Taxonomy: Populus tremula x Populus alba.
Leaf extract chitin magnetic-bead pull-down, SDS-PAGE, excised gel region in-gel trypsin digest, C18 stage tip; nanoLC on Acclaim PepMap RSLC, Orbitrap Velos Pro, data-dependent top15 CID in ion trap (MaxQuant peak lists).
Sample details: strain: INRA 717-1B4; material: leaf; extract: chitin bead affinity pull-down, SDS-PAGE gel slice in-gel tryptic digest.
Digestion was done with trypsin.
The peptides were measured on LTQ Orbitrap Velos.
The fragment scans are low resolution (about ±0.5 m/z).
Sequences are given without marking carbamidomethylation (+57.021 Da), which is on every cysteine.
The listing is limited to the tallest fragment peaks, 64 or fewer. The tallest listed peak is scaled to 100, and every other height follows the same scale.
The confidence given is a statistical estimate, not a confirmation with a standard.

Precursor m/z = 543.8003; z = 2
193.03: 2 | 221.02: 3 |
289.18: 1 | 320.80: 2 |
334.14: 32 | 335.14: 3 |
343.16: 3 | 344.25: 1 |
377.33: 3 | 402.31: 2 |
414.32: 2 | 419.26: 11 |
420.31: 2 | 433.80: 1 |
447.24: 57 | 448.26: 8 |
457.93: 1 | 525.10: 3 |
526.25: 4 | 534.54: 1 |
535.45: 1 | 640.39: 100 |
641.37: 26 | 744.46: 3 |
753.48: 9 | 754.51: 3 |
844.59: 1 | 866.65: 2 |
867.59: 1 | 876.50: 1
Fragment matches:
- 343.16: y3+
- 414.32: y4+
- 640.39: y6+
- 320.80: y6++
- 753.48: y7+
- 377.33: y7++
- 221.02: b2+
- 334.14: b3+
- 447.24: b4+
- 744.46: b7+
- 419.26: a4+
- 448.26: b4+ isotope
- 641.37: y6+ isotope
- 754.51: y7+ isotope
Top candidate: GYLLPEAPAR
Probability: 99%
Other possibilities: nothing close
PTMs: none
Precursor error: -0.8 ppm
Backbone bonds with an ion: 5 of 9
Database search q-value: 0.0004
Order taken from the database: G1-Y2, P5-E6, P8-R10